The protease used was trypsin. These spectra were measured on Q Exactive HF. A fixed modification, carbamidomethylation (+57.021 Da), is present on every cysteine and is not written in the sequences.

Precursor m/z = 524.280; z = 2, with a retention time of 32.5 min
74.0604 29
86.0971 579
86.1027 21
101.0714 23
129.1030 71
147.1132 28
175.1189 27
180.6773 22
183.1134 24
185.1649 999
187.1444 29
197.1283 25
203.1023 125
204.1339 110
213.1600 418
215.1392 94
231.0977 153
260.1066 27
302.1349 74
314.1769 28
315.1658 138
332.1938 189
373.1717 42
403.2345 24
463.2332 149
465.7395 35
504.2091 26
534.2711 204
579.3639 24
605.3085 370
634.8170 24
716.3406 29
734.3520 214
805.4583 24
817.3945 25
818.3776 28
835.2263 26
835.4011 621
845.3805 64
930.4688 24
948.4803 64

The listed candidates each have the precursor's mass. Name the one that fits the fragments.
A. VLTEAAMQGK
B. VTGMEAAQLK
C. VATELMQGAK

Best fit: A
Totals of matched b and y ions: 10 for A, 2 for B and 4 for C.

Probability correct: 0.99
Identified fragments: 185.1649 a2 | 835.4011 y8 | 86.0971 imm(L/I) | 213.1600 b2 | 605.3085 y6 | 734.3520 y7 | 534.2711 y5 | 332.1938 y3 | 231.0977 TE internal | 463.2332 y4 | 315.1658 y3-NH3 | 203.1023 TE-CO internal | 204.1339 y2 | 215.1392 LT internal | 302.1349 TEA internal | 129.1030 y1-H2O | 948.4803 y9 | 373.1717 TEAA internal | 465.7395 y9-H2O^2 | 187.1444 LT-CO internal | 74.0604 imm(T) | 716.3406 y7-H2O | 818.3776 y8-NH3 | 147.1132 y1 | 260.1066 MQ internal | 197.1283 LT-H2O internal | 817.3945 y8-H2O | 930.4688 y9-H2O | 101.0714 imm(Q)